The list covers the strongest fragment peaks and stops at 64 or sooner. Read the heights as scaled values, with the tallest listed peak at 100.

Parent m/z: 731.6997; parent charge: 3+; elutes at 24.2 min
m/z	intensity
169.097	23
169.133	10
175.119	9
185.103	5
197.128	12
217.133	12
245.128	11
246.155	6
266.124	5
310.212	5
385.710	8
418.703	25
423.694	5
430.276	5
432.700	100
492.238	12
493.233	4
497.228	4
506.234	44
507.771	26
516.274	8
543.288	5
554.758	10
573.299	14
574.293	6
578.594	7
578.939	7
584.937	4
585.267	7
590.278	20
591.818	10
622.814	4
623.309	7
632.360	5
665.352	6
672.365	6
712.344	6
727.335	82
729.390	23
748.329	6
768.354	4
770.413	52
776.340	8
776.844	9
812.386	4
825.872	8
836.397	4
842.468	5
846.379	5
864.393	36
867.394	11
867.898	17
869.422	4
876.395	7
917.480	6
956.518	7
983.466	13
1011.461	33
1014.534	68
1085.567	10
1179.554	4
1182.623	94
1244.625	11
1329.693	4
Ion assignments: int PA (169.097); y1 (175.119); b1 (185.103); int FP-CO (217.133); int FP (245.128); y2 (246.155); y7^2 (385.710); b8-H2O^2 (423.694); y4 (430.276); b8^2 (432.700); b9-H2O^2 (497.228); b9^2 (506.234); y9^2 (507.771); y10^2 (543.288); b10^2 (554.758); int PFPNE (585.267); b11^2 (590.278); y11^2 (591.818); y12^2 (665.352); b13^2 (712.344); b7 (727.335); y7 (770.413); a8 (836.397); b8-H2O (846.379); b8 (864.393); y8 (917.480); a9 (983.466); b9 (1011.461); y9 (1014.534); y10 (1085.567); b11 (1179.554); y11 (1182.623); y12 (1329.693)
Peptide call: (fo)-RPATSADHFPAPFPNEIAAR (confidence 0.75); or other (confidence 0.25)
Measured neutral mass: 2192.077 Da

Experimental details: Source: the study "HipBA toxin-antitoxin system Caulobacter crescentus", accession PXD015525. Sample source (organism): Caulobacter vibrioides NA1000. The sample: strain: NA1000; material: cells; genotype: wild type; time: exponential phase; medium: PYE; extract: SCX fraction, IMAC phosphopeptide enrichment. Enzymatic digestion was performed using trypsin. Spectra were acquired by HCD fragmentation; the instrument was Q Exactive.